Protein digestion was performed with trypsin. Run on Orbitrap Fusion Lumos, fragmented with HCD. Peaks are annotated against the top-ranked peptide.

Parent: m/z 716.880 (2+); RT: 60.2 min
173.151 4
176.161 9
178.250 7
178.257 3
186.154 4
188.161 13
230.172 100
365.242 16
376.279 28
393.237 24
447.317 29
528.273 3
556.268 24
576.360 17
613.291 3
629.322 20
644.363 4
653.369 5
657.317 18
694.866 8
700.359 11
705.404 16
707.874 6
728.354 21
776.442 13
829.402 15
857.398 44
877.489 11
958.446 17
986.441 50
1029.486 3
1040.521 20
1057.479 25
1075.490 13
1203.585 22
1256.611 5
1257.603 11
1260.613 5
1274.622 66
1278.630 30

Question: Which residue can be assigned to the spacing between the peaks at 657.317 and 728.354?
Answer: Spacing 71.037 -> alanine (A), residue mass 71.037.

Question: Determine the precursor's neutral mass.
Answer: From (m/z − 1.00728) × 2 we get 1431.745 Da.

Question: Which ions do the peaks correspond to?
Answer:
230.172	whole tag
365.242	a1+
376.279	y1+
393.237	b1+
447.317	y2+
528.273	a2+
556.268	b2+
576.360	y3+
629.322	a3+
657.317	b3+
700.359	a4+
705.404	y4+
707.874	parent-H2O++
728.354	b4+
776.442	y5+
829.402	a5+
857.398	b5+
877.489	y6+
958.446	a6+
986.441	b6+
1029.486	a7+
1040.521	y7+
1057.479	b7+

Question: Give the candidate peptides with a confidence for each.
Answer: (tmt)-YM(diox)TAEEAK(tmt) 90%

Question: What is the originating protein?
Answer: ATP-dependent Clp protease proteolytic subunit 2 (clpP2, Q24S49), residues 178 to 185.

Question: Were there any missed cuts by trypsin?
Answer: None.